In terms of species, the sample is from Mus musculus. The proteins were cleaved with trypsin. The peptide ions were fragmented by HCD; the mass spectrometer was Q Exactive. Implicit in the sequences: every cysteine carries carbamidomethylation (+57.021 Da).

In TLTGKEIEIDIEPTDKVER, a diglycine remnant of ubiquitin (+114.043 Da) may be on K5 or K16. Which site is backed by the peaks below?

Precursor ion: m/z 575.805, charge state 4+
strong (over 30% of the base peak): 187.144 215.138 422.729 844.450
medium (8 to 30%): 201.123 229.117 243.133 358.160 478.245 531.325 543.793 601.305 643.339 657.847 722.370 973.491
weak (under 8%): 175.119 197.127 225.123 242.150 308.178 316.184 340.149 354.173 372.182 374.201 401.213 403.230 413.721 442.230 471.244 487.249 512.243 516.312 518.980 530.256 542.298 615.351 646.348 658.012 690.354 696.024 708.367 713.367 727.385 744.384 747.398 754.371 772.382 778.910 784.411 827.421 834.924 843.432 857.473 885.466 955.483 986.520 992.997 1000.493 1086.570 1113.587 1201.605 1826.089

The signal assigned to y(7)^2 at 422.729, y(7) at 844.450 and y(8) at 973.491 is compatible with K5 and not with K16. The peptide is TLTGK[GG]EIEIDIEPTDKVER; the site is K5.

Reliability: 0.99
Interpreted peaks: 175.119 = y(1), 403.230 = y(3), 531.325 = y(4), 646.348 = y(5), 747.398 = y(6), 374.201 = y(6)^2, 844.450 = y(7), 422.729 = y(7)^2, 973.491 = y(8), 487.249 = y(8)^2, 1086.570 = y(9), 543.793 = y(9)^2, 1201.605 = y(10), 601.305 = y(10)^2, 657.847 = y(11)^2, 722.370 = y(12)^2, 778.910 = y(13)^2, 843.432 = y(14)^2, 643.339 = y(15)^3, 696.024 = y(17)^3, 215.138 = b(2), 316.184 = b(3), 615.351 = b(5), 308.178 = b(5)^2, 744.384 = b(6), 857.473 = b(7), 986.520 = b(8), 827.421 = y(7)-NH3, 413.721 = y(7)-H2O^2, 955.483 = y(8)-H2O, 478.245 = y(8)-H2O^2, 713.367 = y(12)-H2O^2, 834.924 = y(14)-NH3^2, 197.127 = b(2)-H2O, 187.144 = a(2), 201.123 = internal ID-CO, 225.123 = internal EI-H2O, 229.117 = internal ID, 243.133 = internal EI, 340.149 = internal EID-H2O, 358.160 = internal EID, 401.213 = internal TGK[GG], 442.230 = internal PTDK, 471.244 = internal IEID, 530.256 = internal TGK[GG]E